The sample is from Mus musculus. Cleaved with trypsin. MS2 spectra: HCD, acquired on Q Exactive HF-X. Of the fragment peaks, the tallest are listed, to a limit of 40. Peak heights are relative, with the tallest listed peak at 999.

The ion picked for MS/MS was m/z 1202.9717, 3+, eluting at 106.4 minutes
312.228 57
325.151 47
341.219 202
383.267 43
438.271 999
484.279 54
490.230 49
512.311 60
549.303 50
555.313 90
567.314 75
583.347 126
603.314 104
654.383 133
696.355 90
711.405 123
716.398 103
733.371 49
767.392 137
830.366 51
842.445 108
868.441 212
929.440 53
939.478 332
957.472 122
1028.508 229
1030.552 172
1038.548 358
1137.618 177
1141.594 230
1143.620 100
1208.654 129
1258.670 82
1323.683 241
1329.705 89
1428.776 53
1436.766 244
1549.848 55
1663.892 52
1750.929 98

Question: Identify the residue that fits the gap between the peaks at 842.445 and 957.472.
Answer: A residue mass of 115.027, that of aspartate (D), matches the observed gap of 115.027.

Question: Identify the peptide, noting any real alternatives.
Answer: VVLAEAAGMDALPSSAFLLSNLLDAVVATAEEPPPK
ID confidence: 99%

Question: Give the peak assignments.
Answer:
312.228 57 b3
325.151 47 ?
341.219 202 y3
383.267 43 b4
438.271 999 y4
484.279 54 ?
490.230 49 internal PSSAF
512.311 60 b5
549.303 50 y5-H2O
555.313 90 ?
567.314 75 y5
583.347 126 b6
603.314 104 internal PSSAFL
654.383 133 b7
696.355 90 y6
711.405 123 b8
716.398 103 ?
733.371 49 ?
767.392 137 y7
830.366 51 ?
842.445 108 b9
868.441 212 y8
929.440 53 ?
939.478 332 y9
957.472 122 b10
1028.508 229 b11
1030.552 172 ?
1038.548 358 y10
1137.618 177 y11
1141.594 230 b12
1143.620 100 ?
1208.654 129 y12
1258.670 82 ?
1323.683 241 y13
1329.705 89 ?
1428.776 53 ?
1436.766 244 y14
1549.848 55 y15
1663.892 52 y16
1750.929 98 y17

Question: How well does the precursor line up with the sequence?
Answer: The theoretical value, m/z 1202.9707, yields a relative error of +0.8 ppm.

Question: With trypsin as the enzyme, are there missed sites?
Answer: No missed cleavages.

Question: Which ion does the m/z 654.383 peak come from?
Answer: Assignment for m/z 654.383: b7, i.e. the first 7 residues (VVLAEAA), charge 1+.

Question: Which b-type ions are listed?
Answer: b3, b4, b5, b6, b7, b8, b9, b10, b11 and b12.